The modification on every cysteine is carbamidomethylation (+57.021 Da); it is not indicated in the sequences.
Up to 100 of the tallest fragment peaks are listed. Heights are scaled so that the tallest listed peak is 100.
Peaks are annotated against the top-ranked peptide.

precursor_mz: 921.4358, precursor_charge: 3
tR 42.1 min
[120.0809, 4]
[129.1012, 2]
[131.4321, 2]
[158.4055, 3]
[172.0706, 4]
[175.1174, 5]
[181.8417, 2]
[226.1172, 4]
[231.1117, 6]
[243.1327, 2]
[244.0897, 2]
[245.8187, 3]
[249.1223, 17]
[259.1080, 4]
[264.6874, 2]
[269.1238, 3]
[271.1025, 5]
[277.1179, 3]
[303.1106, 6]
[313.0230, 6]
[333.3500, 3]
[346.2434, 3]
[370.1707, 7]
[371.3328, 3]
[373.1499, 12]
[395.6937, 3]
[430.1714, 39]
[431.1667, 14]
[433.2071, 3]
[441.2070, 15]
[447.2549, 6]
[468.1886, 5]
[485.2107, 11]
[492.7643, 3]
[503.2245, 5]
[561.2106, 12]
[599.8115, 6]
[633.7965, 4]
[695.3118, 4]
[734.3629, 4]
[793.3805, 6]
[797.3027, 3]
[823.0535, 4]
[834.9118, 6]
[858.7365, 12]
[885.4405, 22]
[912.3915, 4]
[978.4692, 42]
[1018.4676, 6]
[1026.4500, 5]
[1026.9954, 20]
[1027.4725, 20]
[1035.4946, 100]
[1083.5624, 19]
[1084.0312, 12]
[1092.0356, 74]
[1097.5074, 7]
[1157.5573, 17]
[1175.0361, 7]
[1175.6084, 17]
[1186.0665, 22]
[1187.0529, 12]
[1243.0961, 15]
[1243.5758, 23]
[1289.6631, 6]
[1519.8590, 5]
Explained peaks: y1+ at 175.1174, y8++ at 492.7643, y10++ at 599.8115, y14++ at 834.9118, y15++ at 885.4405, y17++ at 978.4692, y18++ at 1035.4946, y19++ at 1092.0356, y20++ at 1157.5573, y21++ at 1186.0665, y22++ at 1243.0961, b2+ at 277.1179, b2-H2O+ at 259.1080, b3-H2O+ at 373.1499, b4-H2O+ at 430.1714, b5-H2O+ at 561.2106, a2+ at 249.1223, internal NG at 172.0706, internal EL at 243.1327, internal NGM at 303.1106, imm(F) at 120.0809
Hits:
* EFNGMINGETNENIDVNEELPARR with an M+1 precursor | probable, 90%
Mods: none; Elemental formula: C114H181N35O43S; Explained intensity: 57%; Bond coverage: 11 of 23; Protein: Polycomb protein SUZ12 (SUZ12, Q15022); Protein positions: 261-284; Organism: Homo sapiens; Order not shown by the fragments: E1-F2, G8-E9, N11-I14, D15-V16, N17-R23

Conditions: Organism: Homo sapiens. The protein sample was treated with trypsin for digestion. The fragments were produced by HCD.